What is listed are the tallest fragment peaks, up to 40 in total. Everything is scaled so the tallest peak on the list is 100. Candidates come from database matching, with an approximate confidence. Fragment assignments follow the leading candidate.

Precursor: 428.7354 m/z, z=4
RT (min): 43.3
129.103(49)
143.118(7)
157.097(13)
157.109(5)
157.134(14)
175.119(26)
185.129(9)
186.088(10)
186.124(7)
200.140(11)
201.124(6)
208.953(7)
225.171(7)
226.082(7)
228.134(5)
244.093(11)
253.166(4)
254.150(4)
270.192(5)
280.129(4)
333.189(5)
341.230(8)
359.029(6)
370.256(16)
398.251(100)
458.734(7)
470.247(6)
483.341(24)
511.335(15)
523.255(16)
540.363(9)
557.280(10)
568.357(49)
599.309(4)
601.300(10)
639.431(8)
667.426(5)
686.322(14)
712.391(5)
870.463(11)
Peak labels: [(398.251, "b4"), (129.103, "int(GV-28)"), (568.357, "b6"), (175.119, "y1"), (483.341, "a5"), (523.255, "y8(2+)"), (370.256, "a4"), (511.335, "b5"), (157.134, "int(LA-28)"), (686.322, "y5-17"), (157.097, "int(GV)"), (244.093, "int(EN)"), (557.280, "y4-17"), (601.300, "y10(2+)"), (185.129, "int(LA)"), (540.363, "a6"), (341.230, "b3"), (639.431, "a7"), (458.734, "y7(2+)"), (226.082, "int(EN-18)"), (667.426, "b7"), (270.192, "b2"), (157.109, "y1-18"), (228.134, "int(GIG)"), (253.166, "b2-17")]
Ranked matches:
1. RLAGIGVENVEENRR	high
Theoretical neutral mass: 1710.9125 Da
Share of listed intensity explained: 81%
Bonds covered: 8 of 14
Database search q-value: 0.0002
Precursor neutral mass: 1710.912 Da
Order not shown by the fragments: R1-L2, N9-R14

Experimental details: Digestion protease: trypsin. Instrument of acquisition: Q Exactive.